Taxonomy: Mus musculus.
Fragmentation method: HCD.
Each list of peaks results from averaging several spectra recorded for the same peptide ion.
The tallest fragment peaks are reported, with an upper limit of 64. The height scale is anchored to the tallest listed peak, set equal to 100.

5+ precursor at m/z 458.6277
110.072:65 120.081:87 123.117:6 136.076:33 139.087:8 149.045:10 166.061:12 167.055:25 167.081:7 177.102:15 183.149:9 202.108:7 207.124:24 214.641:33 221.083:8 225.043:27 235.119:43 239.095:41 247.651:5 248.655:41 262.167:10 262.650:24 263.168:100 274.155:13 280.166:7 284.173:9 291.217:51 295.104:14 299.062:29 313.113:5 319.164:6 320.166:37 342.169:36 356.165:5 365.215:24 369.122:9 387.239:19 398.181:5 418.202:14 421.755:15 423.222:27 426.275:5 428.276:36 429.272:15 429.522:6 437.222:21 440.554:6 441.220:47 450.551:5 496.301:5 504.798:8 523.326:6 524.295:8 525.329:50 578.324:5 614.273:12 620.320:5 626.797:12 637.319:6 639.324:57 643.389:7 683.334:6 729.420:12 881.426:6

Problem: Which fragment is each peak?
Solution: y3(2+) = 263.168, immonium F = 120.081, immonium H = 110.072, b4 = 639.324, y1 = 291.217, y3 = 525.329, int. PH = 235.119, b4(2+) = 320.166, y2 = 428.276, y2(2+) = 214.641, immonium Y = 136.076, int. PH-28 = 207.124, y5(2+) = 365.215, b3(2+) = 262.650, b6(2+) = 437.222, b2 = 387.239, y2 iso1 = 429.272, y6(2+) = 421.755, b1 = 274.155, b9-98(2+) = 626.797, y5 = 729.420, b3 = 524.295, y8-98(2+) = 504.798, a3 = 496.301, y9-98(2+) = 578.324, int. PHY = 398.181

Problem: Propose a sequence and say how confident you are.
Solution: [iTRAQ4plex]-ELHDPHYFS[Phospho]PIGFPHK[iTRAQ4plex]
Probability correct: 98%

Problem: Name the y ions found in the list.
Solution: y1, y2, y3, y5 and y6.

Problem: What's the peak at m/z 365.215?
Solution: m/z 365.215: y5(2+), the last 5 residues (GFPHK), charge 2+.